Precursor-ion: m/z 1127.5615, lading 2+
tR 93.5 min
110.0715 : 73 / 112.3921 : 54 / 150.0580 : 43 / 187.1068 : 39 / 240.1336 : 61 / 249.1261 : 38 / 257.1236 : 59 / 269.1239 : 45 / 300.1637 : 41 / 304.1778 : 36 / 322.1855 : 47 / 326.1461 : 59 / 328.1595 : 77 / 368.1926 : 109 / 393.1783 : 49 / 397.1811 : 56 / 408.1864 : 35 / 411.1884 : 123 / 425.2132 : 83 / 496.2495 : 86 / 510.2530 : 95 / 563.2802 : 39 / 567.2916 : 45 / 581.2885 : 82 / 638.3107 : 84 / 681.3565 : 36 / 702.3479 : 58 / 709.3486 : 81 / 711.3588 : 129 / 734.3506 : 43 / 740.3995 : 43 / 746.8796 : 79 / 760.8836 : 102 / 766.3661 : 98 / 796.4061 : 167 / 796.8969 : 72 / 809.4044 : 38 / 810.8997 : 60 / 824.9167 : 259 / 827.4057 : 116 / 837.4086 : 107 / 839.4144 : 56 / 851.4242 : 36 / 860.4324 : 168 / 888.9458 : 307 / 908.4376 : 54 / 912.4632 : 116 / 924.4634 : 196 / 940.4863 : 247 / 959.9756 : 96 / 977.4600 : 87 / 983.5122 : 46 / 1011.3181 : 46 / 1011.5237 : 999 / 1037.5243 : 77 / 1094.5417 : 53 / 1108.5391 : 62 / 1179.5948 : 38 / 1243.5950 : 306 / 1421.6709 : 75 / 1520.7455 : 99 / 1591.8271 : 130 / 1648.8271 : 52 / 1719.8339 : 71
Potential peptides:
- VGDGYVVHLAPPSEVAGAGAASVM	0.99
Mods: none; Molecular formula: C99H156N26O32S; Monoisotopic mass: 2253.1100 Da; Mass error: -0.7 ppm; Share of listed intensity explained: 60%; Protein: Phospholipase A and acyltransferase 3 (PLAAT3, P53816); Protein's organism: Homo sapiens; Peptide ends: one end was not made by the enzyme
Marked peaks: {"Imm-H": 110.0715, "y1": 150.0580, "int. SV": 187.1068, "y2": 249.1261, "int. AGAG": 257.1236, "int. HLA": 322.1855, "int. PPSE": 411.1884, "int. PPSEV": 510.2530, "int. PPSEVA": 581.2885, "b14-H2O^2": 702.3479, "b14^2": 711.3588, "y9": 734.3506, "b15^2": 760.8836, "b16^2": 796.4061, "b17^2": 824.9167, "b8": 827.4057, "b18-H2O^2": 851.4242, "b18^2": 860.4324, "b19^2": 888.9458, "b20^2": 924.4634, "b9": 940.4863, "b21^2": 959.9756, "b10": 1011.5237, "y14": 1243.5950, "b17": 1648.8271}

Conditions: The material is from Homo sapiens. Experimental condition: material: prefrontal cortex, sarkosyl-insoluble filament extract; clinical group: FTLD-TDP type C; extract: sarkosyl-insoluble, chymotrypsin digest; fraction: 5. Protein cleavage by chymotrypsin. How were the spectra acquired? On Q Exactive Plus, using HCD.